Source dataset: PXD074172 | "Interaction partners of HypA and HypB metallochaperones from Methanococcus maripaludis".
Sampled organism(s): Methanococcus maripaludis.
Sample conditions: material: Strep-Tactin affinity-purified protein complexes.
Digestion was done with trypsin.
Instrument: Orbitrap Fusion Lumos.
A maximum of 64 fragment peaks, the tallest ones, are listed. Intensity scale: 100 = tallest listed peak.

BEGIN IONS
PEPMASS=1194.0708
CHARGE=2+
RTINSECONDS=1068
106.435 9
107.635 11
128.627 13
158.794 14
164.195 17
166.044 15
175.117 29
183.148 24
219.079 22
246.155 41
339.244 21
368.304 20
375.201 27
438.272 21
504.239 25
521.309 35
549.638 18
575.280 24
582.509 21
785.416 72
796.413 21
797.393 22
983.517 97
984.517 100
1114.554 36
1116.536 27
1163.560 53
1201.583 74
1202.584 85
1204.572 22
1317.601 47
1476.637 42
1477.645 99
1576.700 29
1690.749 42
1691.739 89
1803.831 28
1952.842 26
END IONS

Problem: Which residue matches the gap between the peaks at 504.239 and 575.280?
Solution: For a gap of 71.041, the match is alanine (A), with residue mass 71.037.

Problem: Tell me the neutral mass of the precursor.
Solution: Result 2386.127 Da; calc: (m/z − 1.00728) × 2.

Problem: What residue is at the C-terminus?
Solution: Arginine, i.e. R.

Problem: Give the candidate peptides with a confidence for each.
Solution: VGPLAM[Oxidation]LNVC[Carbamidomethyl]DSMPTPLAEEAR
Match confidence: very strong, 99%

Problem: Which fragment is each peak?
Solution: 175.117 y1, 246.155 y2, 375.201 y3, 504.239 y4, 575.280 y5, 785.416 y7, 983.517 y9, 1114.554 y10, 1201.583 y11, 1476.637 y13, 438.272 b5, 521.309 b6-CH4SO, 984.517 y9 M+1, 1202.584 y11 M+1